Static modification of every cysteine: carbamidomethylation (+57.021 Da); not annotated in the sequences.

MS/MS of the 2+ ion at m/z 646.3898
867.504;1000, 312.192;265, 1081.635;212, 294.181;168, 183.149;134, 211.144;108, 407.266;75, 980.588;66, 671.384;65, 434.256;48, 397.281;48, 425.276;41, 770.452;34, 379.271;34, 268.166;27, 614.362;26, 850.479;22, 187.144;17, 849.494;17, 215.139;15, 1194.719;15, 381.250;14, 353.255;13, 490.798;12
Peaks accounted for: 614.362 = y6, 671.384 = y7 +G, 770.452 = y8 +V, 867.504 = y9 +P, 434.256 = y9^2+, 980.588 = y10 +I, 490.798 = y10^2+, 1081.635 = y11 +T, 1194.719 = y12 +I, 211.144 = b2 +PI, 312.192 = b3 +T, 425.276 = b4 +I, 849.494 = y9-H2O, 850.479 = y9-NH3, 294.181 = b3-H2O, 407.266 = b4-H2O, 183.149 = a2, 397.281 = a4, 187.144 = internal IT-CO, 215.139 = internal IT
Assignment: PITIPVGPATLGR
Posterior probability: 0.99
Calculated mass: 1290.7660 Da | Error: -0.7 ppm | Bond coverage: 7 of 12 | From protein: ATP synthase subunit beta (CTHT_0006240, G0RYC9) | Position in protein: 124-136 | Order taken from the database: P8-R13

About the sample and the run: The biological material was derived from Thermochaetoides thermophila. The sample: material: purified mitochondrial complex I. The proteins had been digested by trypsin. Instrument = Orbitrap Fusion Lumos; fragmentation = HCD.